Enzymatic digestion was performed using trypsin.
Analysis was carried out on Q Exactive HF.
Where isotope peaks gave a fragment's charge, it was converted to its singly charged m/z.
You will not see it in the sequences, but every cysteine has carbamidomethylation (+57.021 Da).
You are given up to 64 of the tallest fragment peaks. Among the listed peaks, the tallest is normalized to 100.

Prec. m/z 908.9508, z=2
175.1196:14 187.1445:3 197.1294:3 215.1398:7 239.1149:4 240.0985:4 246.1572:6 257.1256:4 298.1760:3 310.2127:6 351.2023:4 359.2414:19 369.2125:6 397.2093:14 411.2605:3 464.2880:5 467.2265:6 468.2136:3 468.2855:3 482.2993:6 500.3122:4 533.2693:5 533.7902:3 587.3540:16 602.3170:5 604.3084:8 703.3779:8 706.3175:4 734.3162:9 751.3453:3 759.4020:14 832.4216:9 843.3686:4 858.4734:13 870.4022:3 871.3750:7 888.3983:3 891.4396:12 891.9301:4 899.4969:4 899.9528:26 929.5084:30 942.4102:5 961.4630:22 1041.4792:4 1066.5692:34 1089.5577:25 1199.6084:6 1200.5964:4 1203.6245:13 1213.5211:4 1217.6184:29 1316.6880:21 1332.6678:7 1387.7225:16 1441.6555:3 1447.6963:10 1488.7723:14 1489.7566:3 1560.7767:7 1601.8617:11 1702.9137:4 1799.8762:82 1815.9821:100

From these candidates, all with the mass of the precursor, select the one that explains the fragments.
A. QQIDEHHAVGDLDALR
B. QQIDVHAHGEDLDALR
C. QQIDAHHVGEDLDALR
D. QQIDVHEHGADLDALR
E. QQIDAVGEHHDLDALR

Selected: A, QQIDEHHAVGDLDALR. Matching the b and y ions to the spectrum gives 16 for A, 7 for B, 7 for C, 7 for D and 7 for E.

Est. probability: 99%
Peaks accounted for: 175.1196 (y1), 359.2414 (y3), 587.3540 (y5), 759.4020 (y7), 858.4734 (y8), 929.5084 (y9), 1066.5692 (y10), 533.7902 (y10²⁺), 1203.6245 (y11), 602.3170 (y11²⁺), 1332.6678 (y12), 1447.6963 (y13), 1560.7767 (y14), 257.1256 (b2), 751.3453 (b6), 888.3983 (b7), 239.1149 (b2-H2O), 240.0985 (b2-NH3), 467.2265 (b4-H2O), 468.2136 (b4-NH3), 734.3162 (b6-NH3), 871.3750 (b7-NH3), 942.4102 (b8-NH3), 1041.4792 (b9-NH3), 1213.5211 (b11-NH3), 899.9528 (p-H2O²⁺)